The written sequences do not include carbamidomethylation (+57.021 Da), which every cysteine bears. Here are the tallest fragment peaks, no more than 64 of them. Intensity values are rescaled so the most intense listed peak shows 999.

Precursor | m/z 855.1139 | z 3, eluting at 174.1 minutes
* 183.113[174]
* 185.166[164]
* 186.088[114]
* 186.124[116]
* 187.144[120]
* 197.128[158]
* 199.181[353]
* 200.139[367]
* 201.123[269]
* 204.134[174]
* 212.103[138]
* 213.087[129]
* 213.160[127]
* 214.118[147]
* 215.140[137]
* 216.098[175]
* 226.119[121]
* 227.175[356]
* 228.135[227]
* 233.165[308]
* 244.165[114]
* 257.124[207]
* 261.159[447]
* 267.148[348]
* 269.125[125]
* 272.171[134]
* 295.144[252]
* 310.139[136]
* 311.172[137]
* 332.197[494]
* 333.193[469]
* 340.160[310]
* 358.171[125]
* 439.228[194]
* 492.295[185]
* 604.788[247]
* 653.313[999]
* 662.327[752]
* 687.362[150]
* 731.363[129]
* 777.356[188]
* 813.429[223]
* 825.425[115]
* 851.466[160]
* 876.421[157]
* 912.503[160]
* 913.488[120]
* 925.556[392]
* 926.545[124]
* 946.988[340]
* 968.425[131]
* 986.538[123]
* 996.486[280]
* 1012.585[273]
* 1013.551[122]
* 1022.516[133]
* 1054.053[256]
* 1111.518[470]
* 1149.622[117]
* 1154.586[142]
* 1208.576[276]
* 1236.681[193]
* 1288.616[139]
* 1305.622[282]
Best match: AGQTVTIWGADAGVSHSPPSVLVWK (very likely)
Modified residues: none
Molecular formula: C117H179N31O34
Share of listed intensity explained: 22%
Bonds covered: 10 of 24
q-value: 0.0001
Source protein: Lamin-B2 (LMNB2, H0YP57)
Protein positions: 520-544
Neutral mass: 2562.320 Da
Order not shown by the fragments: A1-Q3, T6-I7, W8-G9, A10-V14, P18-V23, W24-K25
Assigned peaks: {"y2": 333.193, "y8": 925.556, "y9": 1012.585, "y10": 1149.622, "y11": 1236.681, "y16²⁺": 825.425, "y18²⁺": 946.988, "y20²⁺": 1054.053, "b3": 257.124, "b4": 358.171, "b4-H2O": 340.160, "b5-H2O": 439.228, "int AGV": 228.135}

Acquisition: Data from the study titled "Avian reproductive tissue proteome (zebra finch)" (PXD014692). Material from Taeniopygia guttata was analysed. Sample details: run type: fraction series; extract: RIPA buffer protein extract, SDS-PAGE in-gel tryptic digest. Proteolytic enzyme: trypsin. Instrument used: Q Exactive. Fragmentation used: HCD.